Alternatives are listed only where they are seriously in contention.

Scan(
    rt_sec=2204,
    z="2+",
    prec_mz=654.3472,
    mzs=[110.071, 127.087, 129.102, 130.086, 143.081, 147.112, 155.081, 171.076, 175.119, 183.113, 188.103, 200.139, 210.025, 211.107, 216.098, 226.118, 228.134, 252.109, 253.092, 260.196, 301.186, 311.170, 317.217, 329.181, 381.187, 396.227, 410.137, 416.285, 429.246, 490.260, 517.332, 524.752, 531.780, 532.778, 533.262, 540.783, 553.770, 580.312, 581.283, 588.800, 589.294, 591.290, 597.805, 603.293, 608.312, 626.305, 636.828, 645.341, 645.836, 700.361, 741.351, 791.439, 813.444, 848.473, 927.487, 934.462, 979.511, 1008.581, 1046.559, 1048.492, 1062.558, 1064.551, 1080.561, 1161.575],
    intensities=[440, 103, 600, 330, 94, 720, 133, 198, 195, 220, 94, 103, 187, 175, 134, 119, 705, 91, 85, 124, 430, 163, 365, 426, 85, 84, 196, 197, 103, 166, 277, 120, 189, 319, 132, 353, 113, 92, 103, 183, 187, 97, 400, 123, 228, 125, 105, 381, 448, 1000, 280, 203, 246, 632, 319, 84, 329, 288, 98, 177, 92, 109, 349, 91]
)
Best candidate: LNTMGHHTVGLK (confidence 0.99)
Cleavages seen: 10 of 11 | Protein: Neuroblast differentiation-associated protein AHNAK (AHNAK, Q09666) | Position in protein: 74-85 | Precursor neutral mass: 1306.680 Da | Order not shown by the fragments: none
Identified fragments:
  110.071 imm H
  129.102 y1-H2O
  130.086 y1-NH3
  147.112 y1
  188.103 int. NT-CO
  200.139 a2
  211.107 b2-NH3
  216.098 int. NT
  228.134 b2
  260.196 y2
  301.186 a3
  311.170 b3-H2O
  317.217 y3
  329.181 b3
  396.227 y7^2
  416.285 y4
  490.260 y9^2
  517.332 y5
  524.752 b10^2
  531.780 y10-H2O^2
  540.783 y10^2
  588.800 y11-H2O^2
  589.294 y11-NH3^2
  597.805 y11^2
  645.341 precursor-H2O^2
  645.836 precursor-NH3^2
  848.473 y8
  979.511 y9
  1048.492 b10
  1062.558 y10-H2O
  1080.561 y10
  1161.575 b11

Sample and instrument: organism=Homo sapiens. Experimental condition: material: lung tissue; clinical group: adjacent non-malignant lung tissue; method: nanoLC-MS/MS, Q Exactive Plus, data-dependent, label-free. The experiment used HCD for fragmentation.